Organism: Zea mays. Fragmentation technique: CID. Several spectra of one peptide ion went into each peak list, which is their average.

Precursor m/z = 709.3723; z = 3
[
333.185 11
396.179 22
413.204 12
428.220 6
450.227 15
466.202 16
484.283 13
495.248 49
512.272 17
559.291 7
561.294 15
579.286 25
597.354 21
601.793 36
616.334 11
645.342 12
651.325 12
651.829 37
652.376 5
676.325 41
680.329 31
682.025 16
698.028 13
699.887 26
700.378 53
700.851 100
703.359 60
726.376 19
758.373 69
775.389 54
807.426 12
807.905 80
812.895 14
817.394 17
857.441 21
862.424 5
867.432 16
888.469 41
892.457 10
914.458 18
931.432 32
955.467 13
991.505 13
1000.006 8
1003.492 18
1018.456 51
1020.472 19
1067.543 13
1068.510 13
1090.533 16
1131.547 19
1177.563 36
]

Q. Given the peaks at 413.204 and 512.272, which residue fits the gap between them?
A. A difference of 99.068 is observed; it matches valine (V), residue mass 99.068.

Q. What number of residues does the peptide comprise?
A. 21 residues in total.

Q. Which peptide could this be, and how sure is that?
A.
* QGLNVVDVVALSGGHTIGM(+15.99)SR (prob. 99%)

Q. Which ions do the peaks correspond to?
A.
* 396.179 = b4-NH3
* 413.204 = b4
* 466.202 = y4
* 484.283 = a5
* 495.248 = b5-NH3
* 512.272 = b5
* 579.286 = y5
* 601.793 = y12 2+
* 616.334 = y6-CH4SO
* 651.325 = y13 2+
* 680.329 = y6
* 700.851 = y14 2+
* 703.359 = precursor-H2O 3+
* 726.376 = b7
* 758.373 = y15 2+
* 807.426 = b8-H2O
* 807.905 = y16 2+
* 817.394 = y7
* 857.441 = y17 2+
* 867.432 = y9-CH4SO
* 914.458 = y18 2+
* 931.432 = y9
* 1018.456 = y10
* 1067.543 = y11-CH4SO
* 1131.547 = y11

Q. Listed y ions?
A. y4, y5, y6, y7, y9, y10, y11, y12, y13, y14, y15, y16, y17 and y18.

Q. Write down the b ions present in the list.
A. b4, b5 and b7.

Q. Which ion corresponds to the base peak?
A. The ion y14 2+ gives the peak at m/z 700.851; it corresponds to the last 14 residues (VVALSGGHTIGMSR), charge 2+.

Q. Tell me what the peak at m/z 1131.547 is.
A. Peak at m/z 1131.547, assigned y11: the last 11 residues (LSGGHTIGMSR), charge 1+.